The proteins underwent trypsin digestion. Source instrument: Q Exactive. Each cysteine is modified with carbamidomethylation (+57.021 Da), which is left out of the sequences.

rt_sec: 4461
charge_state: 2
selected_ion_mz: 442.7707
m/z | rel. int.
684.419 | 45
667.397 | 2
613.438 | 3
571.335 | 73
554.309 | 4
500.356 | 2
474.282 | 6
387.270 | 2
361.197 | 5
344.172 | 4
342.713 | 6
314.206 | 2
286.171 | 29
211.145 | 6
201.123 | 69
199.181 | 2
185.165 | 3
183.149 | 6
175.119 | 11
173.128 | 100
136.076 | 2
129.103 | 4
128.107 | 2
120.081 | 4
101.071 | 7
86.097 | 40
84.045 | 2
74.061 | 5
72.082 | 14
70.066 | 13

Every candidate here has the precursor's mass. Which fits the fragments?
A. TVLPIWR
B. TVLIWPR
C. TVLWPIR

Choice A, TVLPIWR. b and y ions matched in the spectrum: 9 for A, 7 for B and 7 for C.

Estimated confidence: 99%
Marked peaks:
  175.119 y1
  361.197 y2
  474.282 y3
  571.335 y4
  286.171 y4 2+
  684.419 y5
  342.713 y5 2+
  201.123 b2
  314.206 b3
  344.172 y2-NH3
  554.309 y4-NH3
  667.397 y5-NH3
  74.061 a1
  173.128 a2
  183.149 int(LP-CO)
  211.145 int(LP)
  70.066 imm P
  72.082 imm V
  86.097 imm L/I